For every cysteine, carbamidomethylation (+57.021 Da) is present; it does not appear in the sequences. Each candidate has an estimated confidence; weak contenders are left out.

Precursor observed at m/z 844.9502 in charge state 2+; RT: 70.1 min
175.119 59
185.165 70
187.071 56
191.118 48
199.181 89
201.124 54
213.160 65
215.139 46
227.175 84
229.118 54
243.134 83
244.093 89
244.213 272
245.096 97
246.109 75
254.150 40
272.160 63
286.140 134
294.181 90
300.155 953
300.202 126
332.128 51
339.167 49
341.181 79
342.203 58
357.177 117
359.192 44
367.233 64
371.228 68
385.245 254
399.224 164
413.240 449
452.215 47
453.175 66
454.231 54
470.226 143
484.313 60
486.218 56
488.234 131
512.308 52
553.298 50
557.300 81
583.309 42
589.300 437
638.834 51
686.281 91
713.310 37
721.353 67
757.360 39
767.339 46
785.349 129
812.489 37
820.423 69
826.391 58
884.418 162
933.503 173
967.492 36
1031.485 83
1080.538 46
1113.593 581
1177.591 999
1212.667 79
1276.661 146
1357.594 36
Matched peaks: [(294.181, "y2"), (933.503, "y8"), (1080.538, "y9"), (1177.591, "y10"), (589.300, "y10 2+"), (1276.661, "y11"), (638.834, "y11 2+"), (187.071, "b2"), (300.155, "b3"), (413.240, "b4"), (512.308, "b5"), (1113.593, "y10-CH4SO"), (557.300, "y10-CH4SO 2+"), (1212.667, "y11-CH4SO"), (272.160, "a3"), (385.245, "a4"), (484.313, "a5"), (185.165, "int. IV-CO"), (199.181, "int. LI-CO"), (201.124, "int. DL-CO"), (213.160, "int. IV"), (227.175, "int. LI"), (229.118, "int. DL"), (245.096, "int. PM[Oxidation]"), (332.128, "int. PM[Oxidation]S"), (339.167, "int. QEV-H2O"), (342.203, "int. DLI"), (357.177, "int. QEV"), (454.231, "int. PQEV"), (553.298, "int. PQEVV"), (686.281, "int. PM[Oxidation]SPQE")]
Peptide: ADLIVPM[Oxidation]SPQEVVFK
Assignment confidence: 99%
Runners-up: n/a
Molecular formula: C77H125N17O23S; Precursor mass error: +0.2 ppm; Explained intensity: 68%; Backbone bonds with an ion: 7 of 14; Organism: Entamoeba histolytica; Neutral mass: 1687.886 Da; Order not fixed by the main ion series: A1-D2, S8-V13, F14-K15

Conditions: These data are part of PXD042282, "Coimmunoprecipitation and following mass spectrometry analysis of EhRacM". The analysed material came from Entamoeba histolytica HM-1:IMSS. Recorded for this sample: strain: HM-1:IMSS; material: trophozoites; genotype: HA-EhRacM overexpression; treatment: DSP crosslinking; medium: BIS medium; extract: anti-HA co-immunoprecipitation eluate. The digestion used trypsin. Mass spectrometer used: Orbitrap Fusion Lumos.